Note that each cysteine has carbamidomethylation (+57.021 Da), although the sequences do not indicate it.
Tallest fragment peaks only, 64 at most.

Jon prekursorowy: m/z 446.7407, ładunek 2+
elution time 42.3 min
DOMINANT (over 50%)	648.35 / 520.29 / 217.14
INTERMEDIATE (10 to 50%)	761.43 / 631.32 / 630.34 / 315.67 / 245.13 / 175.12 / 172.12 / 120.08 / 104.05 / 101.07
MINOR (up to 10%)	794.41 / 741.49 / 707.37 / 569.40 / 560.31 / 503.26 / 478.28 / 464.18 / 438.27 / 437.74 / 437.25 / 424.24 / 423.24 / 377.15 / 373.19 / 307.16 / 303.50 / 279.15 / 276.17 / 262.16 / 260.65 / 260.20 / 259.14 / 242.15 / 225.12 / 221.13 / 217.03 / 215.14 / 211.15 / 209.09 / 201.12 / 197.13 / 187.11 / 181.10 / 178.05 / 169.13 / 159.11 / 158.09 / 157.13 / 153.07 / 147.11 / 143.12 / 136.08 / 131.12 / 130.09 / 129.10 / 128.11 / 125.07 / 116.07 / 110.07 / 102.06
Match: MIQPFTR (confidence 99%)
Mods: none
Elemental formula: C40H65N11O10S
Intensity explained: 78%
Precursor neutral mass: 891.467 Da
Explained peaks: y1 175.12, y2 276.17, y3 423.24, y4 520.29, y4^2 260.65, y5 648.35, y6 761.43, b2 245.13, b3 373.19, y1-NH3 158.09, y2-NH3 259.14, y4-NH3 503.26, y5-H2O 630.34, y5-NH3 631.32, y5-H2O^2 315.67, a2 217.14, int IQ 242.15, Q immonium 101.07, M immonium 104.05, F immonium 120.08

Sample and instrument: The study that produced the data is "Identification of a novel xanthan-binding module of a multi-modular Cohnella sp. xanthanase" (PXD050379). Species of origin: Cohnella sp. Sample conditions: strain: 56 VKM B-36720; genome: JAZDQE000000000; material: culture supernatant (secretome); extract: in-gel tryptic digest. Protein cleavage by trypsin. Recorded with HCD fragmentation (instrument: Q Exactive HF).